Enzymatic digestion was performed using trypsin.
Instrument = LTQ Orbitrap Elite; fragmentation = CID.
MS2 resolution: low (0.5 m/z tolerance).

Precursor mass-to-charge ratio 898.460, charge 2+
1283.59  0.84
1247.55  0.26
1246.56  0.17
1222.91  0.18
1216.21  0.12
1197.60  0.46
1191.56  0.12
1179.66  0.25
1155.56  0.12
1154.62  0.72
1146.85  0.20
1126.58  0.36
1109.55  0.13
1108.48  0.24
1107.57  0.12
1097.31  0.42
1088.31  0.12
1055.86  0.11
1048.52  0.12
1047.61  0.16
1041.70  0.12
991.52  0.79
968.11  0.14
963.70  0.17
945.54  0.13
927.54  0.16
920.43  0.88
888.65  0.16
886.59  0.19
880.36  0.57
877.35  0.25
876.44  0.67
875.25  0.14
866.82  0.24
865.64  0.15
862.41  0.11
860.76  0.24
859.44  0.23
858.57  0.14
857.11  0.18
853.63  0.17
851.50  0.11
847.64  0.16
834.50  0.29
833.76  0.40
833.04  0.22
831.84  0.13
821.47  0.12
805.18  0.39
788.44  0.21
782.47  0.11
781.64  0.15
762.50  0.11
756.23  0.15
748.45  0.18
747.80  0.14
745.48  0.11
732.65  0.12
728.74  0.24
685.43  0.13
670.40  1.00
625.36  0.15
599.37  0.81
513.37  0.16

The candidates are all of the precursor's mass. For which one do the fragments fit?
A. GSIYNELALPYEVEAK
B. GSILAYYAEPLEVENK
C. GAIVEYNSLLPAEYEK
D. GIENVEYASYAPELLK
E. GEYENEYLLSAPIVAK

D, namely GIENVEYASYAPELLK. Totals of matched b and y ions: 0 for A, 2 for B, 3 for C, 14 for D and 2 for E.

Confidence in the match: almost certain
Fragment annotation: y5 (599.37); y6 (670.40); y7 (833.76); y8 (920.43); y9 (991.52); y10 (1154.62); y11 (1283.59); b5 (513.37); b7 (805.18); b8 (876.44); b10 (1126.58); b11 (1197.60); b6-NH3 (625.36); b7-NH3 (788.44); b8-NH3 (859.44); b10-H2O (1108.48); b8 M+1 (877.35); b10-H2O M+1 (1109.55); y10 M+1 (1155.56)